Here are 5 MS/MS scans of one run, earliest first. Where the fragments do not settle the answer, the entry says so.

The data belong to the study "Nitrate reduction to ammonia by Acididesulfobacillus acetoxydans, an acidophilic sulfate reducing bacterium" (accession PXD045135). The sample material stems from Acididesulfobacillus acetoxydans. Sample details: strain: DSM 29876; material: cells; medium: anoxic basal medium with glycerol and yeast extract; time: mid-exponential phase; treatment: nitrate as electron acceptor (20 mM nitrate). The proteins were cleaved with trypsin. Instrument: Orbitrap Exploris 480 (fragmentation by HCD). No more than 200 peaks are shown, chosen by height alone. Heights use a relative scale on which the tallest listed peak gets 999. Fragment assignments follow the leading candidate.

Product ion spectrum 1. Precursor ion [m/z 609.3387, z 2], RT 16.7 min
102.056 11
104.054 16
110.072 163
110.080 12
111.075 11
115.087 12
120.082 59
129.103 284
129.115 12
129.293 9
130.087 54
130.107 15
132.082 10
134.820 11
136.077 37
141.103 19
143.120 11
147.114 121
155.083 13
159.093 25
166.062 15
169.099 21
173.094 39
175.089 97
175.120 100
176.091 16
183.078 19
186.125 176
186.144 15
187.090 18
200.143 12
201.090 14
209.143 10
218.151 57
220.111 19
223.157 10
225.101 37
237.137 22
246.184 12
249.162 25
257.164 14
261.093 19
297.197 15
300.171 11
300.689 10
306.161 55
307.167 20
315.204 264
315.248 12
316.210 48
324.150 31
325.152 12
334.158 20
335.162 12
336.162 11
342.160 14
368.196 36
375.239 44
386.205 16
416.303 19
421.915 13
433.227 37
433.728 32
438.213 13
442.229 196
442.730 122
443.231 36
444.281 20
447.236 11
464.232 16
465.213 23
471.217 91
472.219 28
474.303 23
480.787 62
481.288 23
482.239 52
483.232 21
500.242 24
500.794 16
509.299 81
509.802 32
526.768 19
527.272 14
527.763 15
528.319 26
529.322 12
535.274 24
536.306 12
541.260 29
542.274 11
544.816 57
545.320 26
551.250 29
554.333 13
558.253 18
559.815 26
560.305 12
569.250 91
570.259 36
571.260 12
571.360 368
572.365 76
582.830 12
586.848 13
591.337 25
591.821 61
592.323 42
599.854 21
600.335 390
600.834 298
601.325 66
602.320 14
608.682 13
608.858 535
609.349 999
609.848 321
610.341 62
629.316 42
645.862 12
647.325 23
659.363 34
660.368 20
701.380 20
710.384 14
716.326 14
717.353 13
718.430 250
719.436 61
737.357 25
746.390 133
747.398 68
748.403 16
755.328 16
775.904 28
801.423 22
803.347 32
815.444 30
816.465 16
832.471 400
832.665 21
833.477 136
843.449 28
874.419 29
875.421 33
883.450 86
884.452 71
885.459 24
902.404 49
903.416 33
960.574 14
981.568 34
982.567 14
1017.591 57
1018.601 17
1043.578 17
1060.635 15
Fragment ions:
y1 +R 175.120
y3 +SL 375.239
y4 +V 474.303
y5 +P 571.360
y6 +F 718.430
y7 +N 832.471
y8 +K 960.574
y8 2+ 480.787
y9 +G 1017.591
y9 2+ 509.299
y10 2+ +A 544.816
b2 +EA 201.090
b4 +GK 386.205
b5 +N 500.242
b6 +F 647.325
b8 +PV 843.449
y5-NH3 554.333
y7-NH3 815.444
y9-NH3 2+ 500.794
y10-NH3 2+ 536.306
b2-H2O 183.078
b4-H2O 368.196
b5-H2O 482.239
b5-NH3 483.232
b6-H2O 629.316
a1 102.056
a2 173.094
precursor-H2O 2+ 600.335
int. GK 186.125
int. AGK 257.164
int. GKN 300.171
int. GKNF 447.236
immonium F 120.082
immonium R 129.115
y8 2+ isotope 481.288
y9 2+ isotope 509.802
y10 2+ isotope 545.320
y5 isotope 572.365
precursor-H2O 2+ isotope 600.834
y6 isotope 719.436
y7 isotope 833.477
y9 isotope 1018.601
Rank 1: EAGKNFPVSLR
Assignment confidence: firm

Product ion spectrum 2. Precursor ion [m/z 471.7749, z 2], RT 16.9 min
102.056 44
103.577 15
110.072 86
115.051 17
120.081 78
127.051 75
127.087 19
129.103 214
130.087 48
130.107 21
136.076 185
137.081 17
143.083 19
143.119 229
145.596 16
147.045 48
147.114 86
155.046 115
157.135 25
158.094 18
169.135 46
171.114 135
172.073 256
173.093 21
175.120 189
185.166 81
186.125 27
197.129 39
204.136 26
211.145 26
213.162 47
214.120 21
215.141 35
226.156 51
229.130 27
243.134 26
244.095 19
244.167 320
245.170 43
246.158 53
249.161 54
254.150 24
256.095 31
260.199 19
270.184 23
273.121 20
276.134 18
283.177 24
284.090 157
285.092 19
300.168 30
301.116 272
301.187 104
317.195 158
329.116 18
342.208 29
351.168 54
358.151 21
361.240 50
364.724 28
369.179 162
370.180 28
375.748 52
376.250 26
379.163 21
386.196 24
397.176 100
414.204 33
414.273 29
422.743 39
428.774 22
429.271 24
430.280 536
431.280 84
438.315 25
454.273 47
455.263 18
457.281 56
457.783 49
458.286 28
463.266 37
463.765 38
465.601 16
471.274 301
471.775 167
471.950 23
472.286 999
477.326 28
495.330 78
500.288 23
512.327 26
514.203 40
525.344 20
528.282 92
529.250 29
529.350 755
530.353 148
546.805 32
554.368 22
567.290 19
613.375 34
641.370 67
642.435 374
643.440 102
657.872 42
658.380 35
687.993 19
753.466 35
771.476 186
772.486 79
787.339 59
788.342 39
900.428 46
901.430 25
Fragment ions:
y1 +R 175.120
y2 +A 246.158
y3 +A 317.195
y4 +L 430.280
y5 +V 529.350
y6 +L 642.435
y7 +E 771.476
b2 +GN 172.073
b3 +E 301.116
b4 +L 414.204
y1-NH3 158.094
y2-NH3 229.130
y3-NH3 300.168
y5-NH3 512.327
y7-H2O 753.466
b2-NH3 155.046
b3-NH3 284.090
b4-NH3 397.176
a3 273.121
precursor-NH3 2+ 463.266
precursor 2+ 471.775
int. AA 143.083
int. LV-CO 185.166
int. LV 213.162
int. EL-CO 215.141
int. EL 243.134
int. NE 244.095
immonium E 102.056
b3-NH3 isotope 285.092
y4 isotope 431.280
precursor-NH3 2+ isotope 463.765
y5 isotope 530.353
y6 isotope 643.440
y7 isotope 772.486
Rank 1: GNELVLAAR
Assignment confidence: firm

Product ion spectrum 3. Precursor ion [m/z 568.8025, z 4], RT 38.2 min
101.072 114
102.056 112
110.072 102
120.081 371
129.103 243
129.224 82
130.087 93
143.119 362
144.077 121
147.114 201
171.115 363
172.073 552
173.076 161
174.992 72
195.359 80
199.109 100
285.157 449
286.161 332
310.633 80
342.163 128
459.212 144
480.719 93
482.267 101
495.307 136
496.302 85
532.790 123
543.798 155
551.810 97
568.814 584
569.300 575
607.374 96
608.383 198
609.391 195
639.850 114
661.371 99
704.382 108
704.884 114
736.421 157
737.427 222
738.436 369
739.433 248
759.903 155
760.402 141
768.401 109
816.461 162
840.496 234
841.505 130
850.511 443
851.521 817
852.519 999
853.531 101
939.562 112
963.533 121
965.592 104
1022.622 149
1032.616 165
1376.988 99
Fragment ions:
y1 +K 147.114
y8 840.496
y9 +V 939.562
b2 +TP 199.109
y1-H2O 129.103
y1-NH3 130.087
y7-NH3 736.421
a2 171.115
immonium E 102.056
immonium H 110.072
immonium F 120.081
y8 isotope 841.505
Rank 1: TPPAERNDFSAFVSALHTALK
Assignment confidence: tentative

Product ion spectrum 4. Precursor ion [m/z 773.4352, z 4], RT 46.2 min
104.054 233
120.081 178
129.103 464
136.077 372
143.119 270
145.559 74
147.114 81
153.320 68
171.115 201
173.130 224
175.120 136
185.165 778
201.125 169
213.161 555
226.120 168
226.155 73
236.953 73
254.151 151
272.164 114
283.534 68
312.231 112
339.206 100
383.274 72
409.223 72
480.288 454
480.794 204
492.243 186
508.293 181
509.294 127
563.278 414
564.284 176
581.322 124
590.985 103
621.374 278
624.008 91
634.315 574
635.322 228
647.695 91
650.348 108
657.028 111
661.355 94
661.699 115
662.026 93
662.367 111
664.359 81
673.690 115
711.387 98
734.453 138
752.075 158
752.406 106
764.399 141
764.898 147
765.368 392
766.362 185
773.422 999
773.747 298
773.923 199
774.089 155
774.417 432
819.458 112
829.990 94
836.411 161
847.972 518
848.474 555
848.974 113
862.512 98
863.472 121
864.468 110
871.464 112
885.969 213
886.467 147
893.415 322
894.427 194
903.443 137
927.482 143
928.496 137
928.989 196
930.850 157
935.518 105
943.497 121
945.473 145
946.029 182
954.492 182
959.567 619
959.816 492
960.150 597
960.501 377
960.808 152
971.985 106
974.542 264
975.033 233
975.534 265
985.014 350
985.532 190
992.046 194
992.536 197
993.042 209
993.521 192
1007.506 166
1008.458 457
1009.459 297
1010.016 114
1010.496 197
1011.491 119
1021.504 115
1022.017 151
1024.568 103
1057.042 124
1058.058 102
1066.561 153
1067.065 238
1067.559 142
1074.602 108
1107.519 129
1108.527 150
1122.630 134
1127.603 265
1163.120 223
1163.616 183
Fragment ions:
y1 +R 175.120
y3 +YA 409.223
y4 +V 508.293
y5 +L 621.374
y6 +L 734.453
y7 +Q 862.512
y8 +P 959.567
y8 2+ 480.288
y9 +Y 1122.630
b2 +AV 171.115
b11 2+ 664.359
b17 2+ 985.014
b17 3+ 657.028
b18 2+ +Y 1066.561
b18 3+ 711.387
a2 143.119
precursor 4+ 773.422
int. PQL 339.206
immonium Y 136.077
y8 2+ isotope 480.794
y4 isotope 509.294
b18 2+ isotope 1067.065
b18 2+ 2nd isotope 1067.559
Rank 1: AVKSDWELERLKEAAEIYPQLLVYAR
Assignment confidence: good
Apparently also in the isolation window: IVVAYDKTGKPITTHDLEVDGAMAAWMR [z=4] - b2 213.161, b3 312.231, y3 492.243, y4 563.278, y5 634.315, b6 661.355, y8 893.415, y10 1107.519

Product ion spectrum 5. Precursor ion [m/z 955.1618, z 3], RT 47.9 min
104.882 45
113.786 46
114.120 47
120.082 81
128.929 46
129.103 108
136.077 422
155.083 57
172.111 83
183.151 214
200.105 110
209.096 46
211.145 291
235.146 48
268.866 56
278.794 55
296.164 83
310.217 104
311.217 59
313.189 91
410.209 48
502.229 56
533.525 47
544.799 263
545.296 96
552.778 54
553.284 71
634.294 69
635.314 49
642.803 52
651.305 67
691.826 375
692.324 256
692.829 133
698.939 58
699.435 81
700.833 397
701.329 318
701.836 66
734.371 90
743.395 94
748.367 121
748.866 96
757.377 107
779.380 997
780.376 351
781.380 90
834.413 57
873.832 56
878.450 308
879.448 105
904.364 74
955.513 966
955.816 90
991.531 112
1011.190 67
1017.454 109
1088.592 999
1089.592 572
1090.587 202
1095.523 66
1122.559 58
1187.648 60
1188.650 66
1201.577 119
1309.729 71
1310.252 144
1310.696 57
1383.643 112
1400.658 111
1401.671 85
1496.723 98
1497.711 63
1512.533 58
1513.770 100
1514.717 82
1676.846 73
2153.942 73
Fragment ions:
y4 553.284
y6 +PE 779.380
y7 +V 878.450
y9 +PI 1088.592
y9 2+ 544.799
y10 +V 1187.648
b2 +QA 200.105
b3 +L 313.189
b9 991.531
b10 +M 1122.559
b12 +YD 1400.658
b12 2+ 700.833
b13 2+ +I 757.377
y1-H2O 129.103
b3-NH3 296.164
b10-H2O 2+ 552.778
b12-NH3 1383.643
b12-H2O 2+ 691.826
b13-NH3 1496.723
b13-H2O 2+ 748.367
a2 172.111
int. PI-CO 183.151
int. PI 211.145
int. VPI 310.217
immonium F 120.082
immonium Y 136.077
y9 2+ isotope 545.296
b12-H2O 2+ isotope 692.324
b12-H2O 2+ 2nd isotope 692.829
b12 2+ isotope 701.329
b12 2+ 2nd isotope 701.836
b13-H2O 2+ isotope 748.866
y7 isotope 879.448
y9 isotope 1089.592
y9 2nd isotope 1090.587
y10 isotope 1188.650
b12 isotope 1401.671
Rank 1: QALALDELHMYDIYVPIVPEFQMK
Assignment confidence: good